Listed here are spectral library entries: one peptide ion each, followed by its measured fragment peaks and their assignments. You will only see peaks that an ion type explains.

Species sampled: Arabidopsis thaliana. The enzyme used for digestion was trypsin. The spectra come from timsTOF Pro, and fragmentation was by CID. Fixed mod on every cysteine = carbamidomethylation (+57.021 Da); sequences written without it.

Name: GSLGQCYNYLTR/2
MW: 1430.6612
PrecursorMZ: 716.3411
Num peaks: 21
276.17 8 y2
315.17 10 b4
389.26 21 y3
426.20 8 b5-NH3
550.26 9 y8-H2O++
552.31 5 y4
554.27 8 YNYL internal
579.25 10 y9-NH3++
586.23 5 b6-NH3
666.37 41 y5
687.85 10 y11++
829.43 29 y6
880.37 7 b8
989.46 100 y7
1100.51 9 y8-NH3
1117.53 44 y8
1157.51 5 y9-NH3
1174.55 58 y9
1270.61 29 y10-NH3
1287.64 27 y10
1431.68 33 p
P(correct): 0.99